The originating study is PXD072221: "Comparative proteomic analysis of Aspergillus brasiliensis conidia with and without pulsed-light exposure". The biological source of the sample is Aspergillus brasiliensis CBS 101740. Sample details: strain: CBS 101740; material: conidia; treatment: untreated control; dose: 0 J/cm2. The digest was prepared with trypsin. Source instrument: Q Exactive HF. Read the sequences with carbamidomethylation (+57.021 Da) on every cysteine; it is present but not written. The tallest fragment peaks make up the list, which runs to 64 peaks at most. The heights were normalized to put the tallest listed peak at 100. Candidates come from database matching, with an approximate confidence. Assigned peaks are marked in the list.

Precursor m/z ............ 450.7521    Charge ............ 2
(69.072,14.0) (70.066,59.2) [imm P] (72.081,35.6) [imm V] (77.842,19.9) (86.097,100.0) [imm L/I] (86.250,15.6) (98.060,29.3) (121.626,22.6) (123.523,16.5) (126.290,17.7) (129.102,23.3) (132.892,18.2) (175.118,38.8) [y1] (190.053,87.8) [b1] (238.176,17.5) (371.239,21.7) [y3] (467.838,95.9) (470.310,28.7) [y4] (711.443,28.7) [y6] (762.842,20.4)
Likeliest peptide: (ac)-M(ox)LQVPVR
Confidence: firm, 99%
Could also be: none in contention
Mods: acetylation on the N-terminus and oxidation on M1 | Elemental formula: C39H69N11O11S | Share of listed intensity explained: 56% | Bonds covered: 4 of 6 | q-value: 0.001 | From protein: Mannose-1-phosphate guanyltransferase (ASPBRDRAFT_244258, A0A1L9V148) | Protein positions: 1-7 | Protein's organism: Aspergillus brasiliensis | Neutral mass: 899.490 Da